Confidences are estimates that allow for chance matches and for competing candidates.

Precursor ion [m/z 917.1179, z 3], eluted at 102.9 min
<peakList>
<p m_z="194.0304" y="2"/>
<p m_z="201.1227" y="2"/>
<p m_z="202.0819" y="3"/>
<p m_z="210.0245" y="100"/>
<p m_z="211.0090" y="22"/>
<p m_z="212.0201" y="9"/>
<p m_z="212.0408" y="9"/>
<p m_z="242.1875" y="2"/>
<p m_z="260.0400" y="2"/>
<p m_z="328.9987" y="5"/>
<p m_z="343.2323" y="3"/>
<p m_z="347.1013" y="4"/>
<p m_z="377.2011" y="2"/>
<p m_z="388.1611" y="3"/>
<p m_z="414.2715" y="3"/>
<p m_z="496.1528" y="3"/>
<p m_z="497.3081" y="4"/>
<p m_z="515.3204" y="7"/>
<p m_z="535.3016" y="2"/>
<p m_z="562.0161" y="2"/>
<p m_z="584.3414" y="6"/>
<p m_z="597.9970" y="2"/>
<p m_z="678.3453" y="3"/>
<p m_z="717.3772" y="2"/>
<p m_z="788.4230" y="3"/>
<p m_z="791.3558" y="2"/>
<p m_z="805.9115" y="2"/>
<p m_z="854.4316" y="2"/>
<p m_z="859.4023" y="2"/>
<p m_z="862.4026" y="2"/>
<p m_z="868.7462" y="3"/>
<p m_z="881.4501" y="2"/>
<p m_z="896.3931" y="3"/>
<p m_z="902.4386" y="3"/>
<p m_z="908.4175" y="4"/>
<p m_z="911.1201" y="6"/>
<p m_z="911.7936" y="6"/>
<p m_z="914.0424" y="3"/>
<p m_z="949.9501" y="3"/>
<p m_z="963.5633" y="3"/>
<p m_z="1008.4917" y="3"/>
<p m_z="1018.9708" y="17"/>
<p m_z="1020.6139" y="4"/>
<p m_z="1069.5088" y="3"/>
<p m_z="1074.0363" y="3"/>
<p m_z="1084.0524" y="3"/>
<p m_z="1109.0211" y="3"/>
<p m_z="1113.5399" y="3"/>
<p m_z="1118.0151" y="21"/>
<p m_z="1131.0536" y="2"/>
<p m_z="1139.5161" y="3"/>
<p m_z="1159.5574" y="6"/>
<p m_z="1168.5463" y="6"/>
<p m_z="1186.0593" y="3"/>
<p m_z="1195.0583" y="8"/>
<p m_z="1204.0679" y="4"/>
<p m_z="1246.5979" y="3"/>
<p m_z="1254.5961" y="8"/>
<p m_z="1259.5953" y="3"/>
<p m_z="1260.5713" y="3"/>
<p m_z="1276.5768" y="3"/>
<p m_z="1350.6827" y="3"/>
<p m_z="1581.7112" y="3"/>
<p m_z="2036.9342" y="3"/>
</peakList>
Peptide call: KLTATPTPLGGMTGFHMQTEDRTMK
How sure: 99%
Elemental formula: C117H193N33O37S3 | Error: -2.9 ppm | Intensity explained: 35% | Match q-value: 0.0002 | Order taken from the database: K1-L2, P8-M12, T13-F15, Q18-D21, T23-K25
Ion assignments: {"1118.0151": "y20 2+", "1018.9708": "y18 2+", "1195.0583": "y22-H2O 2+", "1254.5961": "y23 2+", "515.3204": "b5", "911.1201": "prec-H2O 3+", "1168.5463": "y21 2+", "1159.5574": "y21-H2O 2+", "497.3081": "b5-H2O", "1204.0679": "y22 2+", "1069.5088": "y19 2+", "1109.0211": "y20-H2O 2+", "1276.5768": "y10", "1581.7112": "y13", "1139.5161": "y9", "1186.0593": "b22 2+", "2036.9342": "y18", "963.5633": "b10-NH3", "414.2715": "b4", "343.2323": "b3", "1008.4917": "y8", "242.1875": "b2", "805.9115": "b16 2+", "862.4026": "y7-H2O", "791.3558": "y13 2+", "535.3016": "y4"}

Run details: The study covers Homo sapiens and Mus musculus. The protease used was trypsin. What were the spectra measured on? Q Exactive.